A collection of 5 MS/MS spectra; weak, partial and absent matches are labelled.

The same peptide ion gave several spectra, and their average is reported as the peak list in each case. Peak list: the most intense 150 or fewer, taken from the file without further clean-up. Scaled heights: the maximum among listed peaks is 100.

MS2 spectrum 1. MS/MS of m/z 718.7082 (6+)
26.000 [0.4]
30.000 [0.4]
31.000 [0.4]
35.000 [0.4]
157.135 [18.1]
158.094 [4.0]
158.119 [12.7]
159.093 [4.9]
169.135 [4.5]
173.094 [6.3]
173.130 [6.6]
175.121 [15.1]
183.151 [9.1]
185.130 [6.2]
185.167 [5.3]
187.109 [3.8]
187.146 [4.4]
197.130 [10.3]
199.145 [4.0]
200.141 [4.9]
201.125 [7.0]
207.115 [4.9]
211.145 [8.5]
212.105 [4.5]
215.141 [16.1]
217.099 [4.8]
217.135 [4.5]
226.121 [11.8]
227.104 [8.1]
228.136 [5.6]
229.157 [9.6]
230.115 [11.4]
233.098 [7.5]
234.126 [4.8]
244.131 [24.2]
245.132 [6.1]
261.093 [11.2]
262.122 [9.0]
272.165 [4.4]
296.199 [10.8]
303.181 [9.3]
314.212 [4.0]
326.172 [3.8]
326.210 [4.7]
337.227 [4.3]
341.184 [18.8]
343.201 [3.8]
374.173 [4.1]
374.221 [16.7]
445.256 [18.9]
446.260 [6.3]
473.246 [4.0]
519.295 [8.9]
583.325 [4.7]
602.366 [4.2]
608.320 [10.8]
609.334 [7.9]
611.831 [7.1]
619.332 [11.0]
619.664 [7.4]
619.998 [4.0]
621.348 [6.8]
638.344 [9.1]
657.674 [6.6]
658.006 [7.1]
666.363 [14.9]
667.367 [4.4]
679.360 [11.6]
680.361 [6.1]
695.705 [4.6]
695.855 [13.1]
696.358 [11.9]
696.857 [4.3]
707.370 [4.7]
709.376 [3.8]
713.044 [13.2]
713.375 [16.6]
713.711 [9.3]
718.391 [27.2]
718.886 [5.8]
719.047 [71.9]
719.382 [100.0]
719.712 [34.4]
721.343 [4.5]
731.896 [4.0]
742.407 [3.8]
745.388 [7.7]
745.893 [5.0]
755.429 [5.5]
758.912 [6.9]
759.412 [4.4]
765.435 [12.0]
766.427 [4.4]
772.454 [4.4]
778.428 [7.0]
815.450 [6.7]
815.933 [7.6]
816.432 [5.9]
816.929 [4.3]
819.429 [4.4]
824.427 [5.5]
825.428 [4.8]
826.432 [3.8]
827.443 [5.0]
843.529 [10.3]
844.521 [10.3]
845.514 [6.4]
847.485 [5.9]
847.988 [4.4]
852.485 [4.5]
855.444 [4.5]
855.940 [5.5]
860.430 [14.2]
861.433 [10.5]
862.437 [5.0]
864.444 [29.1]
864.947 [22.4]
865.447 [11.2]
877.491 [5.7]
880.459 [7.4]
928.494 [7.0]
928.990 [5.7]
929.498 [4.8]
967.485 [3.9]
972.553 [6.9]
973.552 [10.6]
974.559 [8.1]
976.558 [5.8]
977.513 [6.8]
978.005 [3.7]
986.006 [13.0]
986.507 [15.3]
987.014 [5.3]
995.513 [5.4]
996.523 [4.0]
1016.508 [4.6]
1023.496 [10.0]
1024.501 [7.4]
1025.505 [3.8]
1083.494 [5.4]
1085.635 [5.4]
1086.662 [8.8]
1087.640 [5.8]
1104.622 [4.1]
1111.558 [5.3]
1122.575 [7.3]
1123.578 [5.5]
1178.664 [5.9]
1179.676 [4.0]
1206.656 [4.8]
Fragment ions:
y1: 175.121
y3: 303.181
y4: 374.221
y5: 445.256
y6: 608.320
y7: 679.360
y8: 778.428
y9: 877.491
y10: 976.558
y11: 1104.622
y12²⁺: 621.348
b2: 261.093
b3: 374.173
b4: 473.246
y1-NH3: 158.094
a2: 233.098
int. SAL: 272.165
int. LTV-H2O: 296.199
int. LTV: 314.212
y5 iso1: 446.260
y6 iso1: 609.334
y7 iso1: 680.361
Proposed peptide: MELVLKDAQSALTVSETTFGRDFNEALVHQVVVAYAAGAR 90%
Theoretical neutral mass: 4306.2056 Da | Matched intensity: 14% | Cleavages seen: 14 of 39 | Order not fixed by the main ion series: M1-E2, L5-V28, G38-A39

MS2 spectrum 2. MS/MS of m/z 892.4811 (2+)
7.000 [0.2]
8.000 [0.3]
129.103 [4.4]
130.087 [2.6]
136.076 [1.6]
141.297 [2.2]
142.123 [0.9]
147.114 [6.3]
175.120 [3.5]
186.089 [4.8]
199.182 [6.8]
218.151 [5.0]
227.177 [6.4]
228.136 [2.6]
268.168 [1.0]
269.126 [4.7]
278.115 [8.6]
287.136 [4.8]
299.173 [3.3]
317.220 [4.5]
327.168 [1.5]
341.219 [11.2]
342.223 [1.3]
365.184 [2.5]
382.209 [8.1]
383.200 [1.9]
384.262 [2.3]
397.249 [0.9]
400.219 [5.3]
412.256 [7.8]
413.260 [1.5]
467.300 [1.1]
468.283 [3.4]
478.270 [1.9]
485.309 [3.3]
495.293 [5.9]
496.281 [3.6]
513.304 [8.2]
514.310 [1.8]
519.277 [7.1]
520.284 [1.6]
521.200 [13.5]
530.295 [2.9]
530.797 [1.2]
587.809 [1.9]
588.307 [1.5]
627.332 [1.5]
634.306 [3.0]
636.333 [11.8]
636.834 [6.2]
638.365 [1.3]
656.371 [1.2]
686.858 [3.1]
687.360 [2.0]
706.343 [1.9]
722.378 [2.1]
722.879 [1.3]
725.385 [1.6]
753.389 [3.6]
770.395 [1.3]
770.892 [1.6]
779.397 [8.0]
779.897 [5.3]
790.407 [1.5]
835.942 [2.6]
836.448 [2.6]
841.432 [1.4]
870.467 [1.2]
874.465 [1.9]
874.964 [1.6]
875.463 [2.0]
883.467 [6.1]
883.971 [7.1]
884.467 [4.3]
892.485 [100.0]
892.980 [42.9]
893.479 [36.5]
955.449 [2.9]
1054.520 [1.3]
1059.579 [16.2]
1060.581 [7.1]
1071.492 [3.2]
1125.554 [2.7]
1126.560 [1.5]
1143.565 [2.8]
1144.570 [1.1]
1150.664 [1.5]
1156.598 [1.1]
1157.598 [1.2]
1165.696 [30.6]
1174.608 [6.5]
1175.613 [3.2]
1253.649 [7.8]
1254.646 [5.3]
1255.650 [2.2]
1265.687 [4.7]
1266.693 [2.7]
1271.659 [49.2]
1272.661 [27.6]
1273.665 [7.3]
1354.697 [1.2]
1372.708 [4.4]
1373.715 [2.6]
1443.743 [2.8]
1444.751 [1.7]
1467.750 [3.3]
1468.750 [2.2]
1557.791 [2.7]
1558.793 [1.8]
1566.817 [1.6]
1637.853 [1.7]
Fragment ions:
y1: 147.114
y2: 218.151
y3: 317.220
y5: 519.277
y6: 634.306
y7: 790.407
y10: 1059.579
y10²⁺: 530.295
y11: 1174.608
y11²⁺: 587.809
y12: 1271.659
y12²⁺: 636.333
y13: 1372.708
y13²⁺: 686.858
y14: 1443.743
y14²⁺: 722.378
y15: 1557.791
y15²⁺: 779.397
y16²⁺: 835.942
b2: 227.177
b3: 341.219
b4: 412.256
b5: 513.304
b7: 725.385
b11: 1150.664
b12: 1265.687
b14: 1467.750
b15: 1566.817
b16: 1637.853
y1-H2O: 129.103
y1-NH3: 130.087
y11-H2O: 1156.598
y12-H2O: 1253.649
y12-H2O²⁺: 627.332
y13-H2O: 1354.697
y15-H2O²⁺: 770.395
y15-NH3²⁺: 770.892
b5-H2O: 495.293
b5-NH3: 496.281
a2: 199.182
a4: 384.262
a5: 485.309
p²⁺: 892.485
int. NA: 186.089
int. LN: 228.136
int. NAT-H2O: 269.126
int. NAT: 287.136
int. LNA: 299.173
int. LNAT: 400.219
int. PN[+0.9840]GVIR: 638.365
b3 iso1: 342.223
b4 iso1: 413.260
b5 iso1: 514.310
y5 iso1: 520.284
y10²⁺ iso1: 530.797
y11²⁺ iso1: 588.307
y12²⁺ iso1: 636.834
y13²⁺ iso1: 687.360
y14²⁺ iso1: 722.879
y15²⁺ iso1: 779.897
y16²⁺ iso1: 836.448
p²⁺ iso1: 892.980
p²⁺ iso2: 893.479
y10 iso1: 1060.581
y11-H2O iso1: 1157.598
y11 iso1: 1175.613
y12-H2O iso1: 1254.646
y12-H2O iso2: 1255.650
b12 iso1: 1266.693
y12 iso1: 1272.661
y12 iso2: 1273.665
y13 iso1: 1373.715
y14 iso1: 1444.751
b14 iso1: 1468.750
y15 iso1: 1558.793
Proposed peptide: LLNATPN[+0.9840]GVIRN[+0.9840]SDVAK 99%
Theoretical neutral mass: 1782.9476 Da | Matched intensity: 80% | Cleavages seen: 13 of 16 | Order not fixed by the main ion series: G8-I10, S13-D14

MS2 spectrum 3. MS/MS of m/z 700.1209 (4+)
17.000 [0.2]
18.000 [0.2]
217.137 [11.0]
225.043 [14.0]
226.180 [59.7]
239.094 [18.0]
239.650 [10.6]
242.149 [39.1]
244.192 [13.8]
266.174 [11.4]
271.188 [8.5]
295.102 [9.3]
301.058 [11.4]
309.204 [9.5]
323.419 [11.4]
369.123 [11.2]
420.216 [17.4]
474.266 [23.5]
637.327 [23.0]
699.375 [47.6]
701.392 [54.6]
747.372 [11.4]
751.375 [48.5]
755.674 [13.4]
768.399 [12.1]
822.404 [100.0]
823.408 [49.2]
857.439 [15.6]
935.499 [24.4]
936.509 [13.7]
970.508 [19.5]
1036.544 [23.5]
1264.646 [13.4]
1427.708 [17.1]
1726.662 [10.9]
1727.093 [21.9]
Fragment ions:
y4: 474.266
y5: 637.327
y6: 751.375
y7: 822.404
y8: 935.499
y9: 1036.544
y11: 1264.646
y12: 1427.708
b2: 242.149
b9: 857.439
b10: 970.508
b8-H2O: 768.399
y7 iso1: 823.408
y8 iso1: 936.509
Proposed peptide: LQLADGSTALVTTVYDLTLANYGLER 90%
Theoretical neutral mass: 2796.4545 Da | Matched intensity: 53% | Cleavages seen: 11 of 25 | Order not fixed by the main ion series: L1-Q2, L3-A9, V11-V14, D16-L17, G23-R26

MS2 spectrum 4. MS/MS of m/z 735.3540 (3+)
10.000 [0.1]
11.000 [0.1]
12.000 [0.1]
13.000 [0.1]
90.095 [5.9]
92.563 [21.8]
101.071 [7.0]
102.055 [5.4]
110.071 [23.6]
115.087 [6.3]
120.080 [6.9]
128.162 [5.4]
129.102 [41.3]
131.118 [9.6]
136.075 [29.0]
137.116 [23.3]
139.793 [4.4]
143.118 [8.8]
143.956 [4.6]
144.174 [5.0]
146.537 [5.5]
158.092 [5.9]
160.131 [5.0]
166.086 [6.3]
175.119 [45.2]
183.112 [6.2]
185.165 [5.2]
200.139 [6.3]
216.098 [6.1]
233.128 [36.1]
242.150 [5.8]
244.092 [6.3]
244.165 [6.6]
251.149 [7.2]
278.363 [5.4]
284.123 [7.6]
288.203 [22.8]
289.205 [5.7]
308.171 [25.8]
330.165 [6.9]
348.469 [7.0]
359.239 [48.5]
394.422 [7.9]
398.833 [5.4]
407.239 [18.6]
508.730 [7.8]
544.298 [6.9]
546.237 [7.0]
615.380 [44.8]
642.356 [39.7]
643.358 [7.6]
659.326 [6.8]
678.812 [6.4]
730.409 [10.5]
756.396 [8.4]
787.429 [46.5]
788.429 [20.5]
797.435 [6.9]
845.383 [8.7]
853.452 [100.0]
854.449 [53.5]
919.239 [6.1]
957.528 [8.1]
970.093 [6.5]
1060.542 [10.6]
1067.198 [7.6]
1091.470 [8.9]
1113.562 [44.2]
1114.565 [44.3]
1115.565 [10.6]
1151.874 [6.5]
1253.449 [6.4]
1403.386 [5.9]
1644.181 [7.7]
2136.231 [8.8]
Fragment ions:
y1: 175.119
y3: 359.239
y6: 642.356
y7: 756.396
y8: 853.452
y10: 1113.562
b2: 242.150
b7: 845.383
b9: 1091.470
b9²⁺: 546.237
y1-NH3: 158.092
int. PAD: 284.123
imm(Q): 101.071
imm(E): 102.055
imm(Y): 136.075
y6 iso1: 643.358
y8 iso1: 854.449
y10 iso1: 1114.565
y10 iso2: 1115.565
Proposed peptide: LQKN[+0.9840]ECQVM[+15.9949]PYPNPADIAR 90%
Theoretical neutral mass: 2203.0402 Da | Matched intensity: 45% | Cleavages seen: 8 of 18 | Order not fixed by the main ion series: L1-Q2, K3-Q7, V8-M9, P10-Y11, P14-D16, I17-A18

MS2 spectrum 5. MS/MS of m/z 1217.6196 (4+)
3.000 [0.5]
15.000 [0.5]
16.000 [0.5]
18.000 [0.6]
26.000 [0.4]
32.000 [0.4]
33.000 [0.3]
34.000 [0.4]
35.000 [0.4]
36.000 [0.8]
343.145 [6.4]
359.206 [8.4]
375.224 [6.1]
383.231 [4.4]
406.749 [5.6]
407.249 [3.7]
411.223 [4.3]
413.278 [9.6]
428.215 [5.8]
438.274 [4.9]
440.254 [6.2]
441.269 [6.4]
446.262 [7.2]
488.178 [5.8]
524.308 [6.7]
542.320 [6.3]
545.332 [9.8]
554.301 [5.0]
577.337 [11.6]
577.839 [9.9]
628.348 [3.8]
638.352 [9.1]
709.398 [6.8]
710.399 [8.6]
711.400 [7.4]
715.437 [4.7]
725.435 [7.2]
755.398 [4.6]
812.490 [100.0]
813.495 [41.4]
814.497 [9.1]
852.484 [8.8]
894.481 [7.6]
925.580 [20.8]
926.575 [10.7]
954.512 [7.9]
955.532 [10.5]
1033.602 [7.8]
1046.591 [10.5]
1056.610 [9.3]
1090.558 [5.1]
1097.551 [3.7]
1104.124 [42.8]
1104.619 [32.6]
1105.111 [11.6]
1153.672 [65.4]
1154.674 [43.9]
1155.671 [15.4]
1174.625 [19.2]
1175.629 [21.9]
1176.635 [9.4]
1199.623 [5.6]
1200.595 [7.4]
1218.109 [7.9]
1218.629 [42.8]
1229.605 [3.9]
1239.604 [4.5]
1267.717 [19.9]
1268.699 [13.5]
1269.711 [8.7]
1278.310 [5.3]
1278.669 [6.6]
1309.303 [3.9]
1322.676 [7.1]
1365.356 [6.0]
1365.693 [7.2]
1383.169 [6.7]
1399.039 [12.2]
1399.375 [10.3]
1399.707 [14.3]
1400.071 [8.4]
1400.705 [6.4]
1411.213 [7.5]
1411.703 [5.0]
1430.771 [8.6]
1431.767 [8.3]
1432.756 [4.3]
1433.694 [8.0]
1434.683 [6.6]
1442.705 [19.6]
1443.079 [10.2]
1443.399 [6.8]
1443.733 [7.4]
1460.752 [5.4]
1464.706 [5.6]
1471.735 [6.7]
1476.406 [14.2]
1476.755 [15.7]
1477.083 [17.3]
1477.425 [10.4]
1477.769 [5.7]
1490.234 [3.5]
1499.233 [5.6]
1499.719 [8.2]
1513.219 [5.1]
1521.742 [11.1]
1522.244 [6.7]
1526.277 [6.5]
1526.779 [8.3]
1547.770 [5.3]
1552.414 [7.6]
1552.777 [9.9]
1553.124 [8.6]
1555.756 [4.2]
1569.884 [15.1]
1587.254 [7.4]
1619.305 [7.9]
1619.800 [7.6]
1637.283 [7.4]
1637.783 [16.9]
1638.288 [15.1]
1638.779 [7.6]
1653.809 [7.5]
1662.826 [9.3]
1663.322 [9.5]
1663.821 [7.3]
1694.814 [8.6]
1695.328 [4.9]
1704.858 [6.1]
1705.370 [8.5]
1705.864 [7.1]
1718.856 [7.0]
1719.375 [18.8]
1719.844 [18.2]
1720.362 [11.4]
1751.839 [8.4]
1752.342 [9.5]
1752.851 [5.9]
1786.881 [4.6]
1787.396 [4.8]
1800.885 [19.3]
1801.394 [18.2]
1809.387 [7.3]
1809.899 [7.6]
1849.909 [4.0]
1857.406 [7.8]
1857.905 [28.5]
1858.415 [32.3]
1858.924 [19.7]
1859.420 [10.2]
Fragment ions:
y3: 375.224
y4: 446.262
y5: 545.332
y7: 715.437
y8: 812.490
y8²⁺: 406.749
y9: 925.580
y10: 1056.610
y11: 1153.672
y11²⁺: 577.337
y12: 1267.717
y13: 1430.771
y35³⁺: 1322.676
y36³⁺: 1365.356
y37³⁺: 1399.039
y38³⁺: 1442.705
y39³⁺: 1476.406
y41³⁺: 1552.414
b4: 441.269
b5: 542.320
b14: 1637.783
b24²⁺: 1411.213
b25²⁺: 1460.752
b26²⁺: 1526.277
b28²⁺: 1619.305
b29²⁺: 1662.826
b30²⁺: 1719.375
b31²⁺: 1800.885
b32²⁺: 1857.905
b5-H2O: 524.308
b29-H2O²⁺: 1653.809
a4: 413.278
int. NPM: 343.145
int. PGIVA: 438.274
y8²⁺ iso1: 407.249
y11²⁺ iso1: 577.839
y8 iso1: 813.495
y8 iso2: 814.497
y9 iso1: 926.575
y11 iso1: 1154.674
y11 iso2: 1155.671
y12 iso1: 1268.699
y12 iso2: 1269.711
y36³⁺ iso1: 1365.693
y37³⁺ iso1: 1399.375
y37³⁺ iso2: 1399.707
b24²⁺ iso1: 1411.703
y13 iso1: 1431.767
y13 iso2: 1432.756
y39³⁺ iso1: 1476.755
y39³⁺ iso2: 1477.083
y39³⁺ iso3: 1477.425
b26²⁺ iso1: 1526.779
b28²⁺ iso1: 1619.800
b14 iso1: 1638.779
b29²⁺ iso1: 1663.322
b29²⁺ iso2: 1663.821
b31²⁺ iso1: 1801.394
b32²⁺ iso1: 1858.415
b32²⁺ iso2: 1858.924
b32²⁺ iso3: 1859.420
Proposed peptide: LVDITMTQN[+0.9840]QITYDRLNVTLTRDDVMGESLYNPMLPGIVADLK 50% or LVDITMTQNQITYDRLN[+0.9840]VTLTRDDVMGESLYNPMLPGIVADLK 50%

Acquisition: Biological source: Escherichia coli. Fragmentation used: HCD.